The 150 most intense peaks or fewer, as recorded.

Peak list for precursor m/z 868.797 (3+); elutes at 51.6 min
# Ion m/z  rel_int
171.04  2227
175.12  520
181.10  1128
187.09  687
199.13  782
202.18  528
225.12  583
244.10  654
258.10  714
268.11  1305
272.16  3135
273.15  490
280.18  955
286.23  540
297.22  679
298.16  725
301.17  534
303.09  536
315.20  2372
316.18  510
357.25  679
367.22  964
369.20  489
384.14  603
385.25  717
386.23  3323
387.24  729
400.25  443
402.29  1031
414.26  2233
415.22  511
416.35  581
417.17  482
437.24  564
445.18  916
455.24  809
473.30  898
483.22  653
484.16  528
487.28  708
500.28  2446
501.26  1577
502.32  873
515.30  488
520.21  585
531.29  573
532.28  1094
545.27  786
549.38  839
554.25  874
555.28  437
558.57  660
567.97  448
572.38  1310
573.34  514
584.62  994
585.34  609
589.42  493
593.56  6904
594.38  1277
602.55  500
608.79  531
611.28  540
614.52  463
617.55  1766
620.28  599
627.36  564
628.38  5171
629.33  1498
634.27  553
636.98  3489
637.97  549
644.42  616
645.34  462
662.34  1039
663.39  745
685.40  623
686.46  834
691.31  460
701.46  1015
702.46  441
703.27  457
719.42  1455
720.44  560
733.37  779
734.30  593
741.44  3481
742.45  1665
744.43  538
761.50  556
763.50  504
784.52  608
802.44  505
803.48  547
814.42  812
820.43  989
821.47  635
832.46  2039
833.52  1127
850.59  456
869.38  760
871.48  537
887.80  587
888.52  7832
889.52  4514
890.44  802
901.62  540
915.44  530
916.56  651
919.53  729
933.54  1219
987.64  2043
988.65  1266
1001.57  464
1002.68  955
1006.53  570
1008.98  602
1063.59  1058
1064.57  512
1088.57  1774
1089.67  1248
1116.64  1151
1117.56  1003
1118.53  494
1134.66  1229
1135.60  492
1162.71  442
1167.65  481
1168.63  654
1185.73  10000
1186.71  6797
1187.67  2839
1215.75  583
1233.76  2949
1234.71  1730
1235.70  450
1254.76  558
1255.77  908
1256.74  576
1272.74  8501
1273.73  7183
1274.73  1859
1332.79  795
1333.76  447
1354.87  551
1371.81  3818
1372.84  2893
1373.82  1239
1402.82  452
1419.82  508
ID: AVSGVSAFLTSNVVSPTVFLQNNPR
Confidence: 99%
Runners-up: n/a
PTMs: none; Explained intensity: 66%; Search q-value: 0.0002; Protein match: Uncharacterized protein (Ccel_0402, B8I5X0); Position in protein: 70-94; Residues the ladder does not order: A1-V2, S6-A7, S11-N12
Peaks accounted for:
| m/z | ion |
|---|---|
| 175.12 | y1 |
| 272.16 | y2 |
| 386.23 | y3 |
| 500.28 | y4 |
| 628.38 | y5 |
| 741.44 | y6 |
| 888.52 | y7 |
| 987.64 | y8 |
| 1088.57 | y9 |
| 1185.73 | y10 |
| 593.56 | y10++ |
| 1272.74 | y11 |
| 636.98 | y11++ |
| 1371.81 | y12 |
| 686.46 | y12++ |
| 171.04 | b2 |
| 258.10 | b3 |
| 315.20 | b4 |
| 414.26 | b5 |
| 572.38 | b7 |
| 719.42 | b8 |
| 832.46 | b9 |
| 933.54 | b10 |
| 1134.66 | b12 |
| 1233.76 | b13 |
| 617.55 | b13++ |
| 1332.79 | b14 |
| 1419.82 | b15 |
| 369.20 | y3-NH3 |
| 611.28 | y5-NH3 |
| 871.48 | y7-NH3 |
| 1168.63 | y10-NH3 |
| 1255.77 | y11-NH3 |
| 297.22 | b4-H2O |
| 554.25 | b7-H2O |
| 814.42 | b9-H2O |
| 1116.64 | b12-H2O |
| 473.30 | a6 |
| 701.46 | b15-H2O++ or b8-H2O |
| 387.24 | y3 iso1 |
| 415.22 | b5 iso1 |
| 573.34 | b7 iso1 |
| 629.33 | y5 iso1 |
| 720.44 | b8 iso1 |
| 742.45 | y6 iso1 |
| 833.52 | b9 iso1 |
| 889.52 | y7 iso1 |
| 988.65 | y8 iso1 |
| 1089.67 | y9 iso1 |
| 1117.56 | b12-H2O iso1 |
| 1135.60 | b12 iso1 |
| 1186.71 | y10 iso1 |
| 1234.71 | b13 iso1 |
| 1256.74 | y11-NH3 iso1 |
| 1273.73 | y11 iso1 |
| 1333.76 | b14 iso1 |
| 1372.84 | y12 iso1 |

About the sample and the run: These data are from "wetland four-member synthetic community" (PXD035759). The sample: organism: Ruminiclostridium cellulolyticum + Desulfovibrio vulgaris + Methanospirillum hungatei + Methanosaeta concilii; strain: H10 + Hildenborough + JF-1 + GP6; material: cells (quad-culture cell pellet); medium: modified VM medium with 10 g/L cellulose. The proteins underwent trypsin digestion. Instrument and fragmentation method: LTQ Orbitrap Elite, HCD. The fragment scans are low resolution (about ±0.5 m/z).